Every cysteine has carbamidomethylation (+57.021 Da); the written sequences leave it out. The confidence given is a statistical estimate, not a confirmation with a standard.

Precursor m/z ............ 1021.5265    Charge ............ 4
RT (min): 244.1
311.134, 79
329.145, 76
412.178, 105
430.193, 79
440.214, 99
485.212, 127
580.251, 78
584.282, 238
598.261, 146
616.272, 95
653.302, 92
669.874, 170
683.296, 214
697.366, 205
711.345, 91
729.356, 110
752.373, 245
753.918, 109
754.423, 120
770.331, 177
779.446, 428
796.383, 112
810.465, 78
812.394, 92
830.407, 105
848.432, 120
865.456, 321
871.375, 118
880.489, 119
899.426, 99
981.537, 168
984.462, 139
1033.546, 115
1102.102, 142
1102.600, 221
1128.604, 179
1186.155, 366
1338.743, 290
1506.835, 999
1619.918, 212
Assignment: EAQTWLTSPNLDNELPAPSWNVLPAPLFTTPGHLLDK (strong, 90%)
PTMs: none
Monoisotopic mass: 4082.0789 Da
Cleavages seen: 14 of 36
From protein: 2'-5'-oligoadenylate synthase 2 (OAS2, P29728)
Species: Homo sapiens
Fragment matches: 311.134 -> b3-H2O, 329.145 -> b3, 412.178 -> b4-H2O, 430.193 -> b4, 440.214 -> internal PNLD, 485.212 -> internal PSWN, 584.282 -> internal PSWNV, 598.261 -> b5-H2O, 616.272 -> b5, 653.302 -> internal PAPSWN, 669.874 -> y12++, 683.296 -> internal PNLDNE, 697.366 -> internal PSWNVL, 711.345 -> b6-H2O, 729.356 -> b6, 753.918 -> y14++, 754.423 -> y14++ isotope, 779.446 -> y7, 810.465 -> y15++, 812.394 -> b7-H2O, 830.407 -> b7, 880.489 -> y8, 899.426 -> b8-H2O, 981.537 -> y9, 1102.102 -> y20++, 1102.600 -> y20++ isotope, 1128.604 -> y10, 1186.155 -> y22++, 1338.743 -> y12, 1506.835 -> y14, 1619.918 -> y15

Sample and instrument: Taxonomy: Homo sapiens. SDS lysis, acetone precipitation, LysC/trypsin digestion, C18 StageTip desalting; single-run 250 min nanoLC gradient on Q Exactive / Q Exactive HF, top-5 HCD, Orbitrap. Sample details: material: high-grade serous ovarian tumour tissue; clinical group: high-grade serous ovarian cancer. The digest was prepared with trypsin. Tandem mass spectra were obtained by HCD.